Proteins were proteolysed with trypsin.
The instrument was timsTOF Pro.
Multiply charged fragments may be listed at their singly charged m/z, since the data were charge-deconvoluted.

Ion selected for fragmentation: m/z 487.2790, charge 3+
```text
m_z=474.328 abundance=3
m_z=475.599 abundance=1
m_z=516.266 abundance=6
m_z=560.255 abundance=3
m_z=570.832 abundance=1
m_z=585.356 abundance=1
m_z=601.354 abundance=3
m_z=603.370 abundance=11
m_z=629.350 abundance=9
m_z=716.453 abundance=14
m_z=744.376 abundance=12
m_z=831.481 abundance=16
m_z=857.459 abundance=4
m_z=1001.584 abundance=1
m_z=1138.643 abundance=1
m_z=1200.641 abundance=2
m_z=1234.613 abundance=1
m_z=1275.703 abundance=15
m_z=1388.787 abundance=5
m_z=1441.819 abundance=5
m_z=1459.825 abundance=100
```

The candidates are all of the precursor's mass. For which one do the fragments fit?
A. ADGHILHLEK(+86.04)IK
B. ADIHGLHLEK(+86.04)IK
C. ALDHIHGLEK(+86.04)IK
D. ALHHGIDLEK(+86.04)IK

ALHHGIDLEK(+86.04)IK, candidate D.

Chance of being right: 90%
Explained peaks:
y3: 474.328
b5: 516.266
y4-H2O: 585.356
a6: 601.354
y4: 603.370
b6: 629.350
y5: 716.453
b7: 744.376
y6: 831.481
b8: 857.459
y8: 1001.584
y9: 1138.643
b10: 1200.641
y10: 1275.703
y11: 1388.787
prec: 1459.825